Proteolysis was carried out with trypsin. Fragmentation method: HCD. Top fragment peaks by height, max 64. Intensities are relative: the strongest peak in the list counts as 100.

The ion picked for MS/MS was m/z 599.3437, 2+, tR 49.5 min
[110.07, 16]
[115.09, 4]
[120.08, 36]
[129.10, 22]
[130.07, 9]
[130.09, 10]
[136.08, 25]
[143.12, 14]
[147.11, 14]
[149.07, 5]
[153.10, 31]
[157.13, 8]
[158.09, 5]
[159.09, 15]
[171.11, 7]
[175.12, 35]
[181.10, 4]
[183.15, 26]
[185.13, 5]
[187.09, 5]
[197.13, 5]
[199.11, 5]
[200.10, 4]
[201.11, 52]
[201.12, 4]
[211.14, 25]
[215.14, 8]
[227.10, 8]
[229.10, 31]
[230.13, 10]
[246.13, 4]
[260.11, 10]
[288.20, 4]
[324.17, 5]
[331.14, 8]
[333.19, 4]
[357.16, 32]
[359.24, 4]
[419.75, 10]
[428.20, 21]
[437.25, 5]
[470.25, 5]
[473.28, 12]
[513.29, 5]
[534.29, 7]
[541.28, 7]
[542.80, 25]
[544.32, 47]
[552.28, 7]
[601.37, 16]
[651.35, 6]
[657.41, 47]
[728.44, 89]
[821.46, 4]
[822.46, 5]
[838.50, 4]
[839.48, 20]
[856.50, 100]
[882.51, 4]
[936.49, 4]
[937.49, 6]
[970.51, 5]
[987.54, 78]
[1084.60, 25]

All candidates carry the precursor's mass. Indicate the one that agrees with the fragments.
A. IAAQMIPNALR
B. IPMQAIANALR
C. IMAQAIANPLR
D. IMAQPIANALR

(B)

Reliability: high
Peaks accounted for: 856.50 [y8]; 728.44 [y7]; 987.54 [y9]; 201.11 [internal-PM-CO]; 544.32 [y5]; 657.41 [y6]; 175.12 [y1]; 357.16 [internal-PMQ]; 229.10 [internal-PM]; 183.15 [a2]; 542.80 [y10++]; 211.14 [b2]; 1084.60 [y10]; 428.20 [internal-PMQA]; 839.48 [y8-NH3]; 473.28 [y4]; 260.11 [internal-MQ]; 157.13 [internal-AI-CO]; 331.14 [internal-MQA]; 534.29 [y10-NH3++]; 541.28 [b5]; 158.09 [y1-NH3]; 513.29 [a5]; 185.13 [internal-AI]; 970.51 [y9-NH3]; 470.25 [b4]; 324.17 [b3-H2O]; 288.20 [y2]; 200.10 [internal-QA]; 359.24 [y3]